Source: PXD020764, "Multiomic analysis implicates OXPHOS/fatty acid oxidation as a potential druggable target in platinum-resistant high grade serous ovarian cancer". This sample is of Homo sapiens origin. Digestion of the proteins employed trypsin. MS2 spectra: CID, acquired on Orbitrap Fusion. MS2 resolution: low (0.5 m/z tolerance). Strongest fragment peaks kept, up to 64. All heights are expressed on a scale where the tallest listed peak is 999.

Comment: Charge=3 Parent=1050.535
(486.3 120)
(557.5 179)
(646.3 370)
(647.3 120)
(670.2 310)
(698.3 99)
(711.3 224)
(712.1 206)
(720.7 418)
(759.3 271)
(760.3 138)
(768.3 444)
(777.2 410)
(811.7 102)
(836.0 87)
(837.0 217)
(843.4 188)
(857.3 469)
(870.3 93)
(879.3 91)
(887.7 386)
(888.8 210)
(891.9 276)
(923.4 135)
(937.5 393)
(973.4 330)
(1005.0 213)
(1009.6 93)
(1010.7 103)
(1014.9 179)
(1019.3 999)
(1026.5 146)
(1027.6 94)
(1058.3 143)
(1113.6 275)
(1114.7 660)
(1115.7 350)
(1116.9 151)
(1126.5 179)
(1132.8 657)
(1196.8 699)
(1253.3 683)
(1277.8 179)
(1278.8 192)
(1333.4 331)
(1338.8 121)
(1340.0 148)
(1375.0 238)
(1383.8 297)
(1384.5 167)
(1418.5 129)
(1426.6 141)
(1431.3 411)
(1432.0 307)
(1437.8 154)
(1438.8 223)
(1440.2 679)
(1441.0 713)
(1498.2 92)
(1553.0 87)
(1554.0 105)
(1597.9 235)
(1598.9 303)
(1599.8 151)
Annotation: 1019.3 = y16++ | 1440.2 = b19++ | 1114.7 = y9 | 857.3 = b10++ | 720.7 = b8++ | 777.2 = b9++ | 887.7 = y7 | 646.3 = y5 | 1115.7 = y9 iso1 | 670.2 = b7++ | 1113.6 = b5 | 759.3 = y6 | 1597.9 = y12 | 888.8 = y7 iso1 | 557.5 = b5++ | 1277.8 = y10 | 1437.8 = y11 | 1026.5 = b4 | 760.3 = y6 iso1 | 1338.8 = b7 | 486.3 = y4 | 647.3 = y5 iso1 | 1554.0 = b9 iso1 | 1027.6 = b4 iso1 | 1009.6 = b4-NH3 or b12-H2O++ | 1553.0 = b9
Candidates:
1. (tmt)-K(tmt)YEFSPQTLC(cam)C(cam)YGK(ac)QLC(cam)TIPR | 99%
PTMs: a TMT 6/10/11-plex tag on the N-terminus, a TMT 6/10/11-plex tag on K1, carbamidomethylation on C10, carbamidomethylation on C11, acetylation on K14 and carbamidomethylation on C17
Elemental formula: C134[13C]8H223N33[15N]2O39S3
Monoisotopic mass: 3148.5914 Da
Protein: CREB-binding protein (CREBBP, Q92793)
Protein positions: 1203-1223
Taxon: Homo sapiens
Order not shown by the fragments: K1-F4, P6-Q7, G13-K14, T18-I19, P20-R21